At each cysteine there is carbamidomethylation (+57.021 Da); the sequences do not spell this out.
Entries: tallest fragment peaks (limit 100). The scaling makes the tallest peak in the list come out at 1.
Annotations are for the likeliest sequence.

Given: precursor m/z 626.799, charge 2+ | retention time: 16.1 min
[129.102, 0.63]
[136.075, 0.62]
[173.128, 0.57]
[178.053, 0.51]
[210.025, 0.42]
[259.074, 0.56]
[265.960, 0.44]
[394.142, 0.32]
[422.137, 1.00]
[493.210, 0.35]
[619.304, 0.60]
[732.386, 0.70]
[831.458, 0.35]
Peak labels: {"y1-H2O": 129.10, "imm Y": 136.08, "b2": 259.07, "a3": 394.14, "b3": 422.14, "y5": 619.30, "y6": 732.39, "y7": 831.46}
Leading candidate: (-17.03)-QM(+15.99)YVIDNDKK, good
Bonds covered: 4 of 9; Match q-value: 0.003; Observed mass: 1251.583 Da; Stretches of unproven order: Q1-M2, D6-K10

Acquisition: Sample conditions: material: biological traces on historical clothing; extract: SDS-PAGE single band, trypsin digest. Cleaved with trypsin. The peptides were measured on Orbitrap Astral.